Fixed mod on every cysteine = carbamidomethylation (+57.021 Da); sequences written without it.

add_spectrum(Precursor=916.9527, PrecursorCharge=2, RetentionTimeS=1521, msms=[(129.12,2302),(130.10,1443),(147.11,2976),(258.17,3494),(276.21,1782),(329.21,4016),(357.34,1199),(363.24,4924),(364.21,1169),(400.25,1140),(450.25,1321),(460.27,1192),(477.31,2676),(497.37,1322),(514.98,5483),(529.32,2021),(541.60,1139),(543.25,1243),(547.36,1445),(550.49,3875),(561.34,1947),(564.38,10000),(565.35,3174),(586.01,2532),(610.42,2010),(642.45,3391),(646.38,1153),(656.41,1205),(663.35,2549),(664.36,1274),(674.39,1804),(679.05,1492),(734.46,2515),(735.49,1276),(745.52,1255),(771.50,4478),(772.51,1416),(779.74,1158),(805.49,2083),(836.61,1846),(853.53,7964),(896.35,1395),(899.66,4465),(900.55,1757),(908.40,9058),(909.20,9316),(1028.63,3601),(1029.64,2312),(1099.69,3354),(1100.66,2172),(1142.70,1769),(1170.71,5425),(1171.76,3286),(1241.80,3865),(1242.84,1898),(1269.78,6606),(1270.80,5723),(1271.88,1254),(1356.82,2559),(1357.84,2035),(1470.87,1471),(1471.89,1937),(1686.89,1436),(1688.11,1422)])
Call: RGDVTIEQEAAVSNSEK
Est. probability: 99%
Mods: none
Calculated mass: 1831.8912 Da
Precursor error: -0.2 ppm
Intensity explained: 72%
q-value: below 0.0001
Protein match: Uncharacterized protein (TGME49_272520, S8F506)
Neutral mass: 1831.891 Da
Peak identities: 129.12 -> a1 or y1-H2O, 147.11 -> y1, 276.21 -> y2, 329.21 -> b3, 363.24 -> y3, 364.21 -> y3+i, 400.25 -> a4, 460.27 -> y4-NH3, 477.31 -> y4, 514.98 -> b9²⁺, 529.32 -> b5, 547.36 -> y5-NH3, 550.49 -> b10²⁺, 564.38 -> y5, 565.35 -> y5+i, 586.01 -> b11²⁺, 642.45 -> b6, 646.38 -> y6-NH3, 663.35 -> y6, 664.36 -> y6+i, 679.05 -> b13²⁺, 734.46 -> y7, 735.49 -> y7+i, 771.50 -> b7, 772.51 -> b7+i, 805.49 -> y8, 899.66 -> b8, 900.55 -> b8+i, 908.40 -> precursor-H2O²⁺, 1028.63 -> b9, 1029.64 -> b9+i, 1099.69 -> b10, 1100.66 -> b10+i, 1142.70 -> a11, 1170.71 -> b11, 1171.76 -> b11+i, 1269.78 -> b12, 1270.80 -> b12+i, 1356.82 -> b13, 1357.84 -> b13+i, 1470.87 -> b14, 1686.89 -> b16

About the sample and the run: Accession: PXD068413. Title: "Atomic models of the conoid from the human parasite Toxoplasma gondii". Species: Toxoplasma gondii. Proteins were digested with trypsin. Tandem mass spectra were obtained on Orbitrap Eclipse. Fragment masses are of low resolution, good to about 0.5 m/z.